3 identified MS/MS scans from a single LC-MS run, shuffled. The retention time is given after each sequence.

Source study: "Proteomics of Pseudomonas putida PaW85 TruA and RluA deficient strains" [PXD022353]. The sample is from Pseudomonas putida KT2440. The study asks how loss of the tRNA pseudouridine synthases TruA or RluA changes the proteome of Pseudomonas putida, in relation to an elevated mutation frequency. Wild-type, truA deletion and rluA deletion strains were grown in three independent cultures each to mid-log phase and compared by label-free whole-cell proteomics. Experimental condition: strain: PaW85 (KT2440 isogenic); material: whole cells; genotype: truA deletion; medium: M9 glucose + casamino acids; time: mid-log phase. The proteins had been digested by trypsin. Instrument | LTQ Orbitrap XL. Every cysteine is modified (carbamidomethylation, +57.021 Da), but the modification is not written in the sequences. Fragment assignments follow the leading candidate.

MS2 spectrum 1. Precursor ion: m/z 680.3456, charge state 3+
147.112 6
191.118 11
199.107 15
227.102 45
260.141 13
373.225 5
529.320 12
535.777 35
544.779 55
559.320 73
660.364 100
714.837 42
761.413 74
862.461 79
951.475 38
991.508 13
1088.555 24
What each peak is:
* 660.36 = b6
* 862.46 = y9
* 761.41 = y8
* 559.32 = y6
* 544.78 = y11^2+
* 227.10 = int(PE)
* 951.48 = b9
* 535.78 = y11-H2O^2+
* 1088.56 = y11
* 199.11 = int(PE-CO)
* 260.14 = b2
* 991.51 = y10
* 529.32 = b5
* 147.11 = y1
* 373.23 = b3
Potential peptides: {"MKIGVMFGSPETTTGGNALK": 0.99}
Elution time: 147.9 minutes

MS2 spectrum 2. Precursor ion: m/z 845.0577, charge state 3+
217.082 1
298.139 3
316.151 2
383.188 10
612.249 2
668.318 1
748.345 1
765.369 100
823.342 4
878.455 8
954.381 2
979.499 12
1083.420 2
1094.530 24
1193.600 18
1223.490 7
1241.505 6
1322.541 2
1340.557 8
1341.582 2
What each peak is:
* 765.37 = y6
* 1094.53 = y9
* 1193.60 = y10
* 979.50 = y8
* 383.19 = y6^2+
* 878.46 = y7
* 1340.56 = b12
* 1223.49 = b11-H2O
* 1241.51 = b11
* 823.34 = b7
* 298.14 = int(VDT-H2O)
* 612.25 = b11-H2O^2+
* 954.38 = b8
* 1322.54 = b12-H2O
* 316.15 = int(VDT)
* 1083.42 = b9
* 217.08 = int(DT)
* 748.35 = y6-NH3
* 668.32 = y5
Potential peptides: {"SKEDSFEMEGTVVDTLPNTMFR": 0.90}
Elution time: 193.8 minutes

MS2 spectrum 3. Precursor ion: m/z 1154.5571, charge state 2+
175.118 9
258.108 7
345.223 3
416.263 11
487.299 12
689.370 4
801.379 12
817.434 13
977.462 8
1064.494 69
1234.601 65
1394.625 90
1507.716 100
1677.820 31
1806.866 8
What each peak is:
* 1507.72 = y15
* 1394.63 = y14
* 1064.49 = y11
* 1234.60 = y13
* 1677.82 = y17
* 817.43 = y9
* 487.30 = y5
* 801.38 = b7
* 416.26 = y4
* 175.12 = y1
* 977.46 = y10
* 1806.87 = y18
* 258.11 = int(QE)
* 689.37 = y7
* 345.22 = y3
Potential peptides: {"LMQEEGILCGISCGAAMAAAVR": 0.90}
Elution time: 219.1 minutes